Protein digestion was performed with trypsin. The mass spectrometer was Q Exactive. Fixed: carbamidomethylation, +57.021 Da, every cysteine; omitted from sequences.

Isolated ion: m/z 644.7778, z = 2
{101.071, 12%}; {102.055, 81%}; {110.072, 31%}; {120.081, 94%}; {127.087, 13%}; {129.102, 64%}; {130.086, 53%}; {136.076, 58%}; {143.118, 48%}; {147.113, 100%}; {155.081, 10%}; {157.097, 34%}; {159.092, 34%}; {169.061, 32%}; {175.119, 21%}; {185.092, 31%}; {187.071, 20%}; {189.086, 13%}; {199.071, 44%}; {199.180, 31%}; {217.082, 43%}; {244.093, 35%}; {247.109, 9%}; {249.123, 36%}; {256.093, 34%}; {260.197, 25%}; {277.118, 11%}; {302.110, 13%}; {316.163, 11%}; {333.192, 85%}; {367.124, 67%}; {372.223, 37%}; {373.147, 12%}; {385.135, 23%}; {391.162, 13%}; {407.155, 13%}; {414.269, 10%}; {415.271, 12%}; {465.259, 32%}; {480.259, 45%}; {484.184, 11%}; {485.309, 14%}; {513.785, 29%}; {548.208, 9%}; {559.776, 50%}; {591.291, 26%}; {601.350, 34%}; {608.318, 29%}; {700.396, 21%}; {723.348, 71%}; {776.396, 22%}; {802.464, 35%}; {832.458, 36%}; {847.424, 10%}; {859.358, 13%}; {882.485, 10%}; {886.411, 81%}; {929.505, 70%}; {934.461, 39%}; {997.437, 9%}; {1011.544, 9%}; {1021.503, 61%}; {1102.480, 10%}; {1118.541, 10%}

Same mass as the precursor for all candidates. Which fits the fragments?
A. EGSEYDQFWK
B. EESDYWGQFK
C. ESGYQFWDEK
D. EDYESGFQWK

A fits best.

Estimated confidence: 99%
Peak assignments: 147.113: y1; 333.192: y2; 480.259: y3; 608.318: y4; 723.348: y5; 886.411: y6; 1102.480: y8; 187.071: b2; 129.102: y1-H2O; 130.086: y1-NH3; 316.163: y2-NH3; 591.291: y4-NH3; 997.437: y7-H2O; 169.061: b2-H2O; 256.093: b3-H2O; 385.135: b4-H2O; 102.055: a1; 189.086: internal SE-CO; 199.071: internal SE-H2O; 217.082: internal SE; 244.093: internal DQ; 391.162: internal DQF; 407.155: internal YDQ; 101.071: immonium Q; 120.081: immonium F; 136.076: immonium Y; 159.092: immonium W